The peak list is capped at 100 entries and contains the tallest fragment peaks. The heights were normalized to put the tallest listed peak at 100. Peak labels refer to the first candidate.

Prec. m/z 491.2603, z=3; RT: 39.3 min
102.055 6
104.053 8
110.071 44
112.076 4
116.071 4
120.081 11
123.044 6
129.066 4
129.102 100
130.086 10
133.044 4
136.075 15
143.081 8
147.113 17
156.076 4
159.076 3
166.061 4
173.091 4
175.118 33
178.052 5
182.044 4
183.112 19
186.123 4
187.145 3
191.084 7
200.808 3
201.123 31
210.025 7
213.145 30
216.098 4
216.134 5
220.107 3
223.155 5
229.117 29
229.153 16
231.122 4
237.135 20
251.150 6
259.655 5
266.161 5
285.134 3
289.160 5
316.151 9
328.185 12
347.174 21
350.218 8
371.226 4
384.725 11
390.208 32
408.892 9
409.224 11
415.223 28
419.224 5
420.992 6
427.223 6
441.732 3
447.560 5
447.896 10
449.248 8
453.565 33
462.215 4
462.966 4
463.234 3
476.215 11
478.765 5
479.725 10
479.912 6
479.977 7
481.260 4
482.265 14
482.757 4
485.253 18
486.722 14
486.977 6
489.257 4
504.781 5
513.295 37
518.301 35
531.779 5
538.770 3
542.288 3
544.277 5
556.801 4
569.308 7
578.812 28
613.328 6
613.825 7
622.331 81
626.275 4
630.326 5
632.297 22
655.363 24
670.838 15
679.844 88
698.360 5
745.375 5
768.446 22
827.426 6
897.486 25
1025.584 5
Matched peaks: 102.055 -> Imm-E, 104.053 -> Imm-M, 110.071 -> Imm-H, 175.118 -> y1, 201.123 -> a2, 216.098 -> int(TN), 223.155 -> int(LH-CO), 229.117 -> b2, 251.150 -> int(LH), 259.655 -> y4 2+, 266.161 -> int(HK), 289.160 -> y2, 316.151 -> b3, 328.185 -> y5 2+, 347.174 -> int(SMK), 371.226 -> int(KEL), 384.725 -> y6 2+, 390.208 -> y3, 415.223 -> y10 3+, 449.248 -> y7 2+, 453.565 -> y11 3+, 476.215 -> int(SMKE), 485.253 -> precursor-H2O 3+, 504.781 -> y8-NH3 2+, 513.295 -> y8 2+, 518.301 -> y4, 578.812 -> y9 2+, 613.328 -> y10-H2O 2+, 613.825 -> y10-NH3 2+, 622.331 -> y10 2+, 655.363 -> y5, 670.838 -> y11-H2O 2+, 679.844 -> y11 2+, 768.446 -> y6, 897.486 -> y7, 1025.584 -> y8
Proposed sequence: LDSMKELHKTNR [confident]
Modifications: none
Elemental formula: C61H106N20O20S
Calculated mass: 1470.7613 Da
Mass error: -1.5 ppm
Share of listed intensity explained: 57%
Source protein: PAX3- and PAX7-binding protein 1 (PAXBP1, Q9Y5B6)
Taxon: Homo sapiens
Stretches of unproven order: none

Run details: Organisms in this study: Homo sapiens and Mus musculus. The peptides result from digestion with trypsin. MS used: Q Exactive.